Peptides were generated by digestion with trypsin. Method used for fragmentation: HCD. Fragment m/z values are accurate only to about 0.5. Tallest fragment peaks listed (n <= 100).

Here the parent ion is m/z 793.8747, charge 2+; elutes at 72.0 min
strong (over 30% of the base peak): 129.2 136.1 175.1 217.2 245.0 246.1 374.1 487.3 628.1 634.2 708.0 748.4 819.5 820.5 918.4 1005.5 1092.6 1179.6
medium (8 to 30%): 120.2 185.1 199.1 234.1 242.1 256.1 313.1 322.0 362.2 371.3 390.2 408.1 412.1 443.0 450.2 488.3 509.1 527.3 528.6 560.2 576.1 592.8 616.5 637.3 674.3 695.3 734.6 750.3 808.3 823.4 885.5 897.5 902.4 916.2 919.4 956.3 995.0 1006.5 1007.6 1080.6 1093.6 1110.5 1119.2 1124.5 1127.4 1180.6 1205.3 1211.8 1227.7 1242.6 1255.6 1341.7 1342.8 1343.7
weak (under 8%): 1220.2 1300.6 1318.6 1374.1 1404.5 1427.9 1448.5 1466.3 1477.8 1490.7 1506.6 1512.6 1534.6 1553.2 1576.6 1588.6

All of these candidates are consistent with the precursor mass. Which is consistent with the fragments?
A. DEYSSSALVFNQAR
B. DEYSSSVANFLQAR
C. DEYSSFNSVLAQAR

Answer B: DEYSSSVANFLQAR.

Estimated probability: 0.99
Explained peaks: imm(F) 120.2, imm(Y) 136.1, y1 175.1, a2 217.2, b2 245.0, y3 374.1, b3-H2O 390.2, b3 408.1, y4 487.3, y4 iso1 488.3, y5 634.2, y6 748.4, b7-H2O 750.3, y7 819.5, y7 iso1 820.5, y8 918.4, y8 iso1 919.4, y9 1005.5, y9 iso1 1006.5, y10 1092.6, y10 iso1 1093.6, y11 1179.6, y11 iso1 1180.6, y12 1342.8